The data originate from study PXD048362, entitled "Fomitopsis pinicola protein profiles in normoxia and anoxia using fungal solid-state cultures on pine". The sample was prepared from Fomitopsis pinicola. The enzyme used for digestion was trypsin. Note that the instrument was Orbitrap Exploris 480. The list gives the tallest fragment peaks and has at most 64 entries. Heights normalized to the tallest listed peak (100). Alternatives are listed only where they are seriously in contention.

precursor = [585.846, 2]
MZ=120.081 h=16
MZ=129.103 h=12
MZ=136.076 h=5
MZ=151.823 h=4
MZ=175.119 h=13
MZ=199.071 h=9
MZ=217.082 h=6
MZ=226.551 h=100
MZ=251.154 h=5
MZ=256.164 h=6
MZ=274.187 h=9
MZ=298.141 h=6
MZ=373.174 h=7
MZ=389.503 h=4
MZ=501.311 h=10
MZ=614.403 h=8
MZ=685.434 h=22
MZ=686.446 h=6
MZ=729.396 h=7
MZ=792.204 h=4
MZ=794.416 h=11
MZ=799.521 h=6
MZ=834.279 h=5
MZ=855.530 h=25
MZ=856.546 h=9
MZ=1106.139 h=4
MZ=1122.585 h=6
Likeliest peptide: DTVGLALALAAR, 99%
Chemical formula: C51H91N15O16; Monoisotopic mass: 1169.6768 Da; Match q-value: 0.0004; Neutral mass: 1169.677 Da
Assignments:
| m/z | ion |
|---|---|
| 175.119 | y1 |
| 199.071 | b2-H2O |
| 217.082 | b2 |
| 256.164 | int ALA |
| 298.141 | b3-H2O |
| 373.174 | b4 |
| 501.311 | y5 |
| 614.403 | y6 |
| 685.434 | y7 |
| 855.530 | y9 |